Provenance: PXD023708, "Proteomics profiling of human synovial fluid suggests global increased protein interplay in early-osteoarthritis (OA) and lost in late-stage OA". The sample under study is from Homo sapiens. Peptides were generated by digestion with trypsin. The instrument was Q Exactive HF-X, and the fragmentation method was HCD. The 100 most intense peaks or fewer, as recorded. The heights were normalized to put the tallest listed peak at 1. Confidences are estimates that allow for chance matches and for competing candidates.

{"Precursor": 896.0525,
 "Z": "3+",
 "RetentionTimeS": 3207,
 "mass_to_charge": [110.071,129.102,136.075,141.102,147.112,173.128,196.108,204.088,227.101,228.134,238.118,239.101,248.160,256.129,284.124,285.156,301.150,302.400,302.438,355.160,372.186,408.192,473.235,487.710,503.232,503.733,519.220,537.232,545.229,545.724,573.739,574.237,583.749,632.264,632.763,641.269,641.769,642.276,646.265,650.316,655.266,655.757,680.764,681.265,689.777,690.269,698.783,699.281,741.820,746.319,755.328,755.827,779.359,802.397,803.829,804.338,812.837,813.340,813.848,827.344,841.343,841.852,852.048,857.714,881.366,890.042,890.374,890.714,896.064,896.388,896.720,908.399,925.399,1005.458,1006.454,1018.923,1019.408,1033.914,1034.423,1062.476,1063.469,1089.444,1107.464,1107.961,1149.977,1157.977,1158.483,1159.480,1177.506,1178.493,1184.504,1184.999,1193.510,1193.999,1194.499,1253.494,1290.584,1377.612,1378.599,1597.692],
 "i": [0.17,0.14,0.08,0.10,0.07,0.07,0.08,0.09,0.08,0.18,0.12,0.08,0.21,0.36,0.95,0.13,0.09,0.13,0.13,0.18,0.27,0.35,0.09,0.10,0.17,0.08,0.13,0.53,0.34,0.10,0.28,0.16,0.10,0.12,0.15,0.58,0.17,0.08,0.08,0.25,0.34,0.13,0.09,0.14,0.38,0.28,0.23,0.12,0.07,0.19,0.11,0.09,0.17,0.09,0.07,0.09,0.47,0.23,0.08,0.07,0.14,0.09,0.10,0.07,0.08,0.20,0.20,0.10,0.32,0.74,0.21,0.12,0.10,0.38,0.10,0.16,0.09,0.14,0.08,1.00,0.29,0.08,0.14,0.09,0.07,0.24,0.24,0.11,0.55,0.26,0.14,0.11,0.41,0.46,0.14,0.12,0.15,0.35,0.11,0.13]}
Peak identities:
110.071: imm H
129.102: y(1)-H2O
136.075: imm Y
147.112: y(1)
227.101: int. PE
248.160: y(2)
284.124: b(2)-NH3
301.150: b(2)
355.160: b(3)-NH3
372.186: b(3)
408.192: y(3)
473.235: b(4)
487.710: b(8)^2
503.232: y(8)^2
503.733: y(8)^2 isotope
519.220: y(4)-H2O
537.232: y(4)
545.229: b(9)^2
573.739: b(10)^2
574.237: b(10)^2 isotope
646.265: b(11)-H2O^2
650.316: y(5)
655.266: b(11)^2
689.777: b(12)-H2O^2
690.269: b(12)-NH3^2
698.783: b(12)^2
699.281: b(12)^2 isotope
746.319: b(13)-H2O^2
755.328: b(13)^2
755.827: b(13)^2 isotope
779.359: y(6)
803.829: b(14)-H2O^2
804.338: b(14)-NH3^2
812.837: b(14)^2
813.340: b(14)^2 isotope
813.848: b(14)^2 2nd isotope
841.343: b(15)^2
841.852: b(15)^2 isotope
881.366: b(16)-NH3^2
890.042: precursor-H2O^3
890.374: precursor-H2O^3 isotope
890.714: precursor-H2O^3 2nd isotope
908.399: y(7)
925.399: y(16)^2
1005.458: y(8)
1006.454: y(8) isotope
1018.923: b(18)^2
1033.914: y(18)^2
1034.423: y(18)^2 isotope
1062.476: y(9)
1089.444: b(9)
1107.464: y(19)^2
1107.961: y(19)^2 isotope
1157.977: y(20)^2
1158.483: y(20)^2 isotope
1177.506: y(10)
1184.504: y(21)-H2O^2
1184.999: y(21)-H2O^2 isotope
1193.510: y(21)^2
1290.584: y(11)
1377.612: y(12)
1597.692: y(14)
Assignment: DK[+57.0215]ATFGC[+57.0215]HDGYSLDGPEEIEC[+57.0215]TK (0.70) or D[+57.0215]KATFGC[+57.0215]HDGYSLDGPEEIEC[+57.0215]TK (0.05) or other (0.25)
These differ only in where the modification sits.